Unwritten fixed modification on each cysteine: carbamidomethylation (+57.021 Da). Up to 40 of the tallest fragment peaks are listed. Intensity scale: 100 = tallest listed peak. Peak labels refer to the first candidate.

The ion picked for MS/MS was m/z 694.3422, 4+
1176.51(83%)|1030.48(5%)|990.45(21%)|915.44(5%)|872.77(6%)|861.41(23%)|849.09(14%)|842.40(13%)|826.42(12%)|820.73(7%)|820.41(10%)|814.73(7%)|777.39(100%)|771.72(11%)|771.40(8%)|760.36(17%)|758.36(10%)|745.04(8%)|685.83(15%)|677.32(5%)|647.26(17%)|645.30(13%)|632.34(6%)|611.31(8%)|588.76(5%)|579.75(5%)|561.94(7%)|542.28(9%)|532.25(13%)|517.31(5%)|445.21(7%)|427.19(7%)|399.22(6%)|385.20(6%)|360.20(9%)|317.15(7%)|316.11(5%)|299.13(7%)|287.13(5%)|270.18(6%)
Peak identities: 777.39 -> y23^3+ | 849.09 -> y25^3+ | 842.40 -> y17^2+ | 826.42 -> y8 | 758.36 -> y15^2+ | 542.28 -> y11^2+ | 745.04 -> y22^3+ | 445.21 -> b5 | 427.19 -> b5-H2O | 317.15 -> b4 | 299.13 -> b4-H2O | 561.94 -> y17^3+ | 872.77 -> y26^3+ | 385.20 -> y7^2+ | 632.34 -> y6 | 287.13 -> internal ASQ | 517.31 -> y5
Hits:
  ASASQPPRPAQPATTDDSGLGHDAASLR (good, 90%)
Bond coverage: 12 of 27 | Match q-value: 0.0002 | Organism: Myxococcus xanthus | Cleavage: one end was not made by the enzyme | Order not fixed by the main ion series: A1-S2, P7-Q11, P12-A13, T14-D17, S18-L20, A24-R28

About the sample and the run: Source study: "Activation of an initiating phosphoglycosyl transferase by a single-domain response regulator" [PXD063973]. Species of origin: Myxococcus xanthus DK 1622. Conditions of this sample: strain: DK1622 background; material: cells. Peptides were generated by digestion with trypsin. For these measurements the instrument was Orbitrap Exploris 480 and fragmentation was done by HCD.